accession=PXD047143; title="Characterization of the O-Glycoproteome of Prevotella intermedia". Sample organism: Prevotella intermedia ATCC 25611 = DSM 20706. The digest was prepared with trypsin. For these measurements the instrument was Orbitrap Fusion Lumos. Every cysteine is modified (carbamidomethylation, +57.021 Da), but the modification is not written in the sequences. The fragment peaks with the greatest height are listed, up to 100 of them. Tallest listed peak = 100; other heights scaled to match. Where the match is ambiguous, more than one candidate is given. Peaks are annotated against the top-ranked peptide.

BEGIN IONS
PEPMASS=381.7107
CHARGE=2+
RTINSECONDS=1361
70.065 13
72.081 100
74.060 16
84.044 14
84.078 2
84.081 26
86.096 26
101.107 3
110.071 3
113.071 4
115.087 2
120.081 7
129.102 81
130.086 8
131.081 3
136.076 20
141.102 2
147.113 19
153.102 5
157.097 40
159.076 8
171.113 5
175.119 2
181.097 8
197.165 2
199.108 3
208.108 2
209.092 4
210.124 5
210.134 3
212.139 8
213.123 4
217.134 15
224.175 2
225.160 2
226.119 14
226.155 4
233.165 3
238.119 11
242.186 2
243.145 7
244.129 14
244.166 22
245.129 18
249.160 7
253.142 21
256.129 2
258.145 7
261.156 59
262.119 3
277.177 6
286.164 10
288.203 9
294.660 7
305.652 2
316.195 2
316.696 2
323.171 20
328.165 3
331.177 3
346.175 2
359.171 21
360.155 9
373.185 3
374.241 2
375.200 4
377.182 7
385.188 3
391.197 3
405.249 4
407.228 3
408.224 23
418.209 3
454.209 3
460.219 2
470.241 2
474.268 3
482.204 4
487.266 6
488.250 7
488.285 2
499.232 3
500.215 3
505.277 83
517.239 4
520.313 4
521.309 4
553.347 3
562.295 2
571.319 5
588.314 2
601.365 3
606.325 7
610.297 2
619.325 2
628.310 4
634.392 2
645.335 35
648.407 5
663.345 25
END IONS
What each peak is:
147.11: y1
261.16: y2
408.22: y3
505.28: y4
253.14: y4++
606.33: y5
663.35: y6
157.10: b2
258.15: b3
130.09: y1-NH3
243.15: y2-H2O
244.13: y2-NH3
391.20: y3-NH3
487.27: y4-H2O
488.25: y4-NH3
588.31: y5-H2O
294.66: y5-H2O++
645.34: y6-H2O
323.17: y6-H2O++
129.10: a2
131.08: internal-GT-CO
159.08: internal-GT
171.11: internal-TP-CO
181.10: internal-TP-H2O
199.11: internal-TP
217.13: internal-PF-CO
238.12: internal-GTP-H2O
245.13: internal-PF
256.13: internal-GTP
262.12: internal-FN
328.17: internal-TPF-H2O
346.18: internal-TPF
359.17: internal-PFN
460.22: internal-TPFN
70.07: imm(P)
72.08: imm(V)
74.06: imm(T)
84.08: imm(K-NH3)
101.11: imm(K)
120.08: imm(F)
Leading candidate: VGTPFNK
Conf.: 99%
Other possibilities: n/a
Mods: none
Elemental formula: C35H55N9O10
Monoisotopic mass: 761.4072 Da
Precursor mass error: -0.4 ppm
Share of listed intensity explained: 71%
Backbone bonds with an ion: 6 of 6
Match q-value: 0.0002
Observed mass: 761.407 Da
Order not fixed by the main ion series: none